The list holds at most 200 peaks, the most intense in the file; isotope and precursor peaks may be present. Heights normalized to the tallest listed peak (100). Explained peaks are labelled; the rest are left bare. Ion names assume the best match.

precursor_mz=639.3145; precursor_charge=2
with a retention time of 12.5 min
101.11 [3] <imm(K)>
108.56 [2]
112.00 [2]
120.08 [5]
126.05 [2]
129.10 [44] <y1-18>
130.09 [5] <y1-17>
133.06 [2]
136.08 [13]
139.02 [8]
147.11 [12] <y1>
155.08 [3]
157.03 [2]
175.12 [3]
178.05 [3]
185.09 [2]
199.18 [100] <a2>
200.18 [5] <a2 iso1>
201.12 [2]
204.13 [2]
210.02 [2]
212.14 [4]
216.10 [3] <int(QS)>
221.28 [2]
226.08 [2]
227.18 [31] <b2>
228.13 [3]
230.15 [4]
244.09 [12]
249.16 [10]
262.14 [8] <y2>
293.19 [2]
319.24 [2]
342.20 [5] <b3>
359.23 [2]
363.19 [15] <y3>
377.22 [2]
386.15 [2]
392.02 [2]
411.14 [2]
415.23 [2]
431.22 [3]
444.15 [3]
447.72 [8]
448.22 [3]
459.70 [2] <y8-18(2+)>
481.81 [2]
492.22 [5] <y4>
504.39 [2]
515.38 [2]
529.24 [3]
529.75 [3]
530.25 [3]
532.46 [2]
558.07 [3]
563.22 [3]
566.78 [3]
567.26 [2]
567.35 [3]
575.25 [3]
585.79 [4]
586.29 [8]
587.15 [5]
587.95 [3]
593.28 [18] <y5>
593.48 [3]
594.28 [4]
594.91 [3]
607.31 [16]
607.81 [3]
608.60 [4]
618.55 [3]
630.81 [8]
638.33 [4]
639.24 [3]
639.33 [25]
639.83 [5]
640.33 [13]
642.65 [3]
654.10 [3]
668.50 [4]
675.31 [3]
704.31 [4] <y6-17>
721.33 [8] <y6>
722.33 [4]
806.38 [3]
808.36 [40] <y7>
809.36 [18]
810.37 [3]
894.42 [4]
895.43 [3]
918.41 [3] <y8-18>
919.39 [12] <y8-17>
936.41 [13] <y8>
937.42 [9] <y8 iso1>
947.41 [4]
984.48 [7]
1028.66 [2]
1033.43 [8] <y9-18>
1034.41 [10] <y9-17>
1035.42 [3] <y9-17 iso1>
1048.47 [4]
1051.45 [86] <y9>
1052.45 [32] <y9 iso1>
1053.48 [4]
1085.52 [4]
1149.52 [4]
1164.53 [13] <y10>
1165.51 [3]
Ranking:
1. LLN(+0.98)QSQTETDK [99%]
Mods: deamidation on N3; Monoisotopic mass: 1276.6147 Da; Precursor error: -0.2 ppm; Bonds covered: 10 of 10; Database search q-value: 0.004; Source protein: Oligopeptide-binding protein OppA (oppA, P24141); Protein positions: 480-490; Taxon: Bacillus subtilis; Order not fixed by the main ion series: none

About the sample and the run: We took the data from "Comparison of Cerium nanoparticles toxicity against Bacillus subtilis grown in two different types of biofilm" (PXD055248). Sample: Bacillus subtilis. Recorded for this sample: strain: NCIB3610. The digesting enzyme was trypsin. The instrument in this experiment was Q Exactive.